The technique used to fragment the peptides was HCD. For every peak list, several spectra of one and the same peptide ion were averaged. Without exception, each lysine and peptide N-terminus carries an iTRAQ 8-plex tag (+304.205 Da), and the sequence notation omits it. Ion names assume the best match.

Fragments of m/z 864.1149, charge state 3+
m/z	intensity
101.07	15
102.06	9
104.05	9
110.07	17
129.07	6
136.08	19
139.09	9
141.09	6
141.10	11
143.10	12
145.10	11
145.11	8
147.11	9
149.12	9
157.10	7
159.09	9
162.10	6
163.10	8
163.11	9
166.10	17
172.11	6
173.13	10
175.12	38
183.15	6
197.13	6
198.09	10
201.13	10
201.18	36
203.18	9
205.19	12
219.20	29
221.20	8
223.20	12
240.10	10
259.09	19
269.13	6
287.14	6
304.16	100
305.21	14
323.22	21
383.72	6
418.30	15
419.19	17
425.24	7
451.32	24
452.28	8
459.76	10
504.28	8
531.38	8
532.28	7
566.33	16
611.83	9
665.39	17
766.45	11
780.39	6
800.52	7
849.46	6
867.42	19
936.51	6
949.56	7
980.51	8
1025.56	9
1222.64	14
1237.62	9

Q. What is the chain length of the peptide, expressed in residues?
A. 20 amino acid residues.

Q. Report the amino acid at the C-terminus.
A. R = arginine.

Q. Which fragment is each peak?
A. 101.07 is imm(Q); 102.06 is imm(E); 175.12 is y1+; 287.14 is y2-NH3+; 304.16 is y2+; 305.21 is tag ion; 419.19 is y3+; 452.28 is b1+; 532.28 is y4+; 566.33 is b2+; 665.39 is b3+; 766.45 is b4+; 780.39 is y6+; 867.42 is y7+; 936.51 is b6-H2O+; 980.51 is y8+; 1025.56 is b7+; 1222.64 is b9-H2O+; 1237.62 is y10+

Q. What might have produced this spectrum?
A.
1. FNVTTSAQSIEQLSTFLN(+0.98)ER [0.99]

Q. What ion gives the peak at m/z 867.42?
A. That's y7+ at m/z 867.42, in other words the last 7 residues (STFLNER), charge 1+.

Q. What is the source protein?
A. Anaerobic glycerol-3-phosphate dehydrogenase subunit A (glpA, P0A9C0), residues 486 to 505.

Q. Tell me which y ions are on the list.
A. y1, y2, y3, y4, y6, y7, y8 and y10.